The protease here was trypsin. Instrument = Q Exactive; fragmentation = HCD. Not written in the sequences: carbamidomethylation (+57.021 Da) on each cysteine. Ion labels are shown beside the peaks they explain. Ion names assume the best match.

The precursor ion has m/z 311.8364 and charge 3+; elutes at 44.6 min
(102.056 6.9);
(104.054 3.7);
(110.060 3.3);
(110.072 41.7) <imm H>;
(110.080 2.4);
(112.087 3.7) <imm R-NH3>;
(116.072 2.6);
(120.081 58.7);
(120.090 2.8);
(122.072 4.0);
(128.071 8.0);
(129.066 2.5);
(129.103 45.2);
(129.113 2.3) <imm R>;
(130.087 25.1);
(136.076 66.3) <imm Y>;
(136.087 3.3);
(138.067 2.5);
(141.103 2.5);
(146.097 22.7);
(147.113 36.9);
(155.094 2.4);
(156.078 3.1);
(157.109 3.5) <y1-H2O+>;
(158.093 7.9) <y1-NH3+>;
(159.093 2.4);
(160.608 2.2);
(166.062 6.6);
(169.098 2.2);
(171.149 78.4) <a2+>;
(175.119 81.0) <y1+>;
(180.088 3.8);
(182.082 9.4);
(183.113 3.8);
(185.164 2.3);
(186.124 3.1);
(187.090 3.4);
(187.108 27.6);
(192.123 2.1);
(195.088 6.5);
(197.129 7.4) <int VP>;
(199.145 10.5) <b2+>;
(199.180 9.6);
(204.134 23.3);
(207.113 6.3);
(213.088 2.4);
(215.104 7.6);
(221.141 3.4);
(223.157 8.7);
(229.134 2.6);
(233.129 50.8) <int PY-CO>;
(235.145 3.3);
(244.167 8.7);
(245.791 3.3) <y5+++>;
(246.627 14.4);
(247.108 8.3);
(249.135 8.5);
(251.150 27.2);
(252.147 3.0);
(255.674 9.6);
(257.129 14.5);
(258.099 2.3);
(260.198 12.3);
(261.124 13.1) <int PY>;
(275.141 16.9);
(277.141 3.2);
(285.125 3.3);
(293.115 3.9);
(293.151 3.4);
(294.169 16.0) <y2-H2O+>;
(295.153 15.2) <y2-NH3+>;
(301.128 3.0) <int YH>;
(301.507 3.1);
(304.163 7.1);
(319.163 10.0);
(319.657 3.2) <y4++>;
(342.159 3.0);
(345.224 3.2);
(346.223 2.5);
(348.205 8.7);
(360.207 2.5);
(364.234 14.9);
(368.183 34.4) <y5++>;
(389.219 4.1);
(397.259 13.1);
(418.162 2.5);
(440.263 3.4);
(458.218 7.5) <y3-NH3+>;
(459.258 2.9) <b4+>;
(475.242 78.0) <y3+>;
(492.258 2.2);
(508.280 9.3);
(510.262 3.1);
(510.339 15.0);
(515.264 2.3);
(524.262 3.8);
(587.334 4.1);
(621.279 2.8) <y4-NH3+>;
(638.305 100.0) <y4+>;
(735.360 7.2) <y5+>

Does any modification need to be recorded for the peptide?
None to report.

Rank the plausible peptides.
  VVPYYHR | 90%